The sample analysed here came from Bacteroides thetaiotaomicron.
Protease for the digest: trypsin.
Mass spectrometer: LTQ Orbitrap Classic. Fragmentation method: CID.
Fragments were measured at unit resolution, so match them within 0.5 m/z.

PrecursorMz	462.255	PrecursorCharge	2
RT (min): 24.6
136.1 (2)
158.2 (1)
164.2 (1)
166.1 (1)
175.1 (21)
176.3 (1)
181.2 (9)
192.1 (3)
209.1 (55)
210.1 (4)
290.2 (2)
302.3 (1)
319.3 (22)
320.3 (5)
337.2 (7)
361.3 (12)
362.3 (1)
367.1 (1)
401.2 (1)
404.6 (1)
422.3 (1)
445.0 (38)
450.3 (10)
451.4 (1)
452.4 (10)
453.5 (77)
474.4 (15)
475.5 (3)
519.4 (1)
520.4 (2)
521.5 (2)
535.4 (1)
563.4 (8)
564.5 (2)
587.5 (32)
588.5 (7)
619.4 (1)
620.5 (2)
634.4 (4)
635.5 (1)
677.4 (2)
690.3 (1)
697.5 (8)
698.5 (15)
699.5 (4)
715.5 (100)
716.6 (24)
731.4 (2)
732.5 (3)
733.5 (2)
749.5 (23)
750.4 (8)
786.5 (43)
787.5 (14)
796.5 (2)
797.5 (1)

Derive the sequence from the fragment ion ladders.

The precursor ion at m/z 462.255 carries charge 2+, so its neutral mass is 922.495 Da.

The y series goes from the C-terminus, and its starting value is water plus a proton (19.018):
y1 175.1: +156.1 = R
y2 290.2: +115.1 = D
y3 361.3: +71.1 = A
y4 474.4: +113.1 = L/I
y5 587.5: +113.1 = L/I
y6 715.5: +128.0 = K/Q
y7 786.5: +71.0 = A
Final y -> MH+: 137.0 = H

In the b series, reading runs from the N-terminus and begins at a proton (1.007):
b2 209.1: +208.1 = a gap that may be A + H (this step gives no order)
b3 337.2: +128.1 = K/Q
b4 450.3: +113.1 = L/I
b5 563.4: +113.1 = L/I
b6 634.4: +71.0 = A
b7 749.5: +115.1 = D
Delta (MH+ - H2O - last b): 156.0 = R

The match is the peptide HAQLLADR. Its calculated mass is 922.498 Da. Telling L from I or K from Q takes more than these masses.

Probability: 0.99
Peak labels: 175.1 [y1], 181.2 [a2], 192.1 [b2-NH3], 209.1 [b2], 290.2 [y2], 319.3 [b3-H2O], 337.2 [b3], 361.3 [y3], 362.3 [y3 13C], 450.3 [b4], 451.4 [b4 13C], 453.5 [p-H2O++], 474.4 [y4], 475.5 [y4 13C], 563.4 [b5], 564.5 [b5 13C], 587.5 [y5], 588.5 [y5 13C], 634.4 [b6], 635.5 [b6 13C], 697.5 [y6-H2O], 698.5 [y6-NH3], 699.5 [y6-NH3 13C], 715.5 [y6], 716.6 [y6 13C], 731.4 [b7-H2O], 732.5 [b7-NH3], 749.5 [b7], 750.4 [b7 13C], 786.5 [y7], 787.5 [y7 13C]